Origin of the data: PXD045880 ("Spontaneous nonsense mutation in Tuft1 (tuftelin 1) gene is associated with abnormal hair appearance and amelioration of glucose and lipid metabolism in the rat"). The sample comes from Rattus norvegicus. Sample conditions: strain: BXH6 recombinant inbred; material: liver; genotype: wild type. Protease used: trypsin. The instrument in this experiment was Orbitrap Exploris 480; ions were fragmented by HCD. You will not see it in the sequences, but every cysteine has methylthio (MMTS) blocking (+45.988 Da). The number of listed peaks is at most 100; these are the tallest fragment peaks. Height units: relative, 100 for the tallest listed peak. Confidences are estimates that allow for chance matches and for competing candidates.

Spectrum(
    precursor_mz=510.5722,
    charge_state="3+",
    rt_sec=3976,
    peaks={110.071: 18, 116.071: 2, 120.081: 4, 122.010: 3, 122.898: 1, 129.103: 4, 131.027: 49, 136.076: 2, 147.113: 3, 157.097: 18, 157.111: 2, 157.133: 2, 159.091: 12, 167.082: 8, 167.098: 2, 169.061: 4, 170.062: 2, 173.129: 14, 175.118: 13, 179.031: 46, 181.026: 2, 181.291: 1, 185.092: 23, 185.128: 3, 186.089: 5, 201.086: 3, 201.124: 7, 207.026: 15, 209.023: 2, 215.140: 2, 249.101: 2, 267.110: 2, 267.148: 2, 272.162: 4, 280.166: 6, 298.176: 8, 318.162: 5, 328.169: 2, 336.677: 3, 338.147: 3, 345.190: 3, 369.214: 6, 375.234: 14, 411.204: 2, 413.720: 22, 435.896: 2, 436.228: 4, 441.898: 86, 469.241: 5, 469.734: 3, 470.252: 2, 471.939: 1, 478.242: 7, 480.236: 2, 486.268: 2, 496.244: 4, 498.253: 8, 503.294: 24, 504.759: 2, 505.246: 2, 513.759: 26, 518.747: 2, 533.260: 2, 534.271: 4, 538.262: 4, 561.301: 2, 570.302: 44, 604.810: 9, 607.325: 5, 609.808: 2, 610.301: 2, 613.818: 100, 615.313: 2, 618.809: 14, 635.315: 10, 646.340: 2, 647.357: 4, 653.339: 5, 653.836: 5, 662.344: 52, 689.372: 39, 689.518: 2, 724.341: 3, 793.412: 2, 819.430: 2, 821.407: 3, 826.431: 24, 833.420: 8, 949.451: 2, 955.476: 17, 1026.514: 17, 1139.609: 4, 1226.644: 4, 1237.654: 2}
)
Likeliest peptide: GCPSLAEHWQSIR
Probability correct: 0.99
PTMs: only the fixed ones
Elemental formula: C65H100N20O19S2
Calculated monoisotopic mass: 1528.6915 Da
Precursor error: +2.1 ppm
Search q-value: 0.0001
Organism: Rattus norvegicus
Neutral mass: 1528.695 Da
Residues whose order the peaks leave open: G1-C2, S11-I12
Marked peaks:
110.071  imm(H)
157.097  PS-CO internal
157.133  LA-CO internal
159.091  imm(W)
167.082  PS-H2O internal
173.129  SL-CO internal
175.118  y1
179.031  a2
185.092  PS internal
185.128  LA internal
201.086  AE internal
201.124  SL internal
207.026  b2
267.110  EH internal
272.162  SLA internal
280.166  PSL-H2O internal
298.176  PSL internal
336.677  y5-NH3++
338.147  AEH internal
345.190  y5++
369.214  PSLA internal
375.234  y3
413.720  y6++
441.898  y11+++
469.241  y7-H2O++
478.242  y7++
486.268  y4-NH3
498.253  PSLAE internal
503.294  y4
504.759  y8-H2O++
505.246  y8-NH3++
513.759  y8++
561.301  y9-H2O++
570.302  y9++
604.810  y10-H2O++
613.818  y10++
635.315  PSLAEH internal
653.339  y11-H2O++
653.836  y11-NH3++
662.344  y11++
689.372  y5
826.431  y6
955.476  y7
1026.514  y8